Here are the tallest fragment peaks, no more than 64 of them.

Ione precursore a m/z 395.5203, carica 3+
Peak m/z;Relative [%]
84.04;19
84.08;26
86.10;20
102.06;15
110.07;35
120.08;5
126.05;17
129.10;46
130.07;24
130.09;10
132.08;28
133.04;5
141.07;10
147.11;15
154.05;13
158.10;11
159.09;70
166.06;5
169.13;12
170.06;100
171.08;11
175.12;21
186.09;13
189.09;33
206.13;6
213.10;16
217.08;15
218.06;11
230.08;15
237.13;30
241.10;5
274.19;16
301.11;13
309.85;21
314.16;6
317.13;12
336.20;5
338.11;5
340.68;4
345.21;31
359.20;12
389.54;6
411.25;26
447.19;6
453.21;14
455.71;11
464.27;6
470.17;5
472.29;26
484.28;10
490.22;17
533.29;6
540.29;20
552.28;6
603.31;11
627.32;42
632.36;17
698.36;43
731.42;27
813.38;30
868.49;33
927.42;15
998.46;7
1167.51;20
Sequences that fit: {"WANDASEHVR": 0.99}
Chemical formula: C50H73N17O17
Theoretical neutral mass: 1183.5370 Da
Precursor error: +1.7 ppm
Matched intensity: 35%
Bonds covered: 9 of 9
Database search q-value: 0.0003
Protein match: Staphylococcal nuclease domain-containing protein 1 (NEMVEDRAFT_v1g183195, A7RXU0)
Protein positions: 155-164
Measured neutral mass: 1183.539 Da
Residues whose order the peaks leave open: none
Marked peaks: imm. E-H2O 84.04; imm. E 102.06; imm. H 110.07; imm. W 159.09; y1+ 175.12; y3++ 206.13; y2+ 274.19; internal AND 301.11; y5++ 314.16; y6-H2O++ 340.68; y3+ 411.25; internal SEHV 453.21; y8-NH3++ 455.71; b4-NH3+ 470.17; y4+ 540.29; y5+ 627.32; y6+ 698.36; y7+ 813.38; y8+ 927.42; y9+ 998.46

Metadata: The sample was prepared from Nematostella vectensis. Peptides were produced with trypsin as the protease. Note that the instrument was Q Exactive. The peak lists were processed by MaxQuant, which moves fragments of known charge to their 1+ m/z.